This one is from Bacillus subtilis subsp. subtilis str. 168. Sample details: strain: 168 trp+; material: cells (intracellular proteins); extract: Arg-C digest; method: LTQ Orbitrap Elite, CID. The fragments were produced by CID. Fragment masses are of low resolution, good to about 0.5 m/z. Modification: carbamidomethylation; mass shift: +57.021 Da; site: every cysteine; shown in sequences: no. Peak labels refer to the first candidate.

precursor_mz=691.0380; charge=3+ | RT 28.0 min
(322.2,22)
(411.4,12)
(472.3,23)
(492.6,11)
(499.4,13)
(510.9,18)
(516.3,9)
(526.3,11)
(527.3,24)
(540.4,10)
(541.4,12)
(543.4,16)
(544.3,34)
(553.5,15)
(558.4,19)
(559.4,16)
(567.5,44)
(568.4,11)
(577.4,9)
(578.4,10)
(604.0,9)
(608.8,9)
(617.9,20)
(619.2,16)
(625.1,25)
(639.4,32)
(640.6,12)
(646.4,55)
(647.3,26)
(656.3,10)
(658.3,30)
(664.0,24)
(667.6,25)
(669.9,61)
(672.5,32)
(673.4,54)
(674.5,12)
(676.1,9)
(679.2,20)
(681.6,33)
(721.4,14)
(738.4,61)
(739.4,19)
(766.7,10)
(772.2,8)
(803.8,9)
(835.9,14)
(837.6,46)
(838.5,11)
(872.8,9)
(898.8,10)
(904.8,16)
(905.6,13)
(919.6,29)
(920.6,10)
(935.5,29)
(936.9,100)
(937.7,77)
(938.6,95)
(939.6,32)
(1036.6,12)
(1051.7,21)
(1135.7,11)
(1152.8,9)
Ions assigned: y3 = 411.4, b9++ = 510.9, y9++ = 526.3, y4 = 540.4, b10++ = 567.5, b11++ = 617.9, y5 = 639.4, b12++ = 667.6, y6-NH3 = 721.4, y6 = 738.4, y6 iso1 = 739.4, b14++ = 766.7, y13++ = 772.2, y7 = 837.6, y7 iso1 = 838.5, b8 = 919.6, y16++ = 936.9, y8 = 938.6, y8 iso1 = 939.6, y9 = 1051.7, y10-NH3 = 1135.7, y10 = 1152.8
Likeliest peptide: VVSDKM[Oxidation]DKTITVVVETYK (very strong)
Theoretical neutral mass: 2070.0919 Da
Error: +0.2 ppm
Backbone bonds with an ion: 10 of 17
Protein match: Small ribosomal subunit protein uS17 (rpsQ, P12874)
Position in protein: 14-31
Organism: Bacillus subtilis
Neutral mass: 2070.092 Da
Stretches of unproven order: S3-K5, M6-K8, T16-K18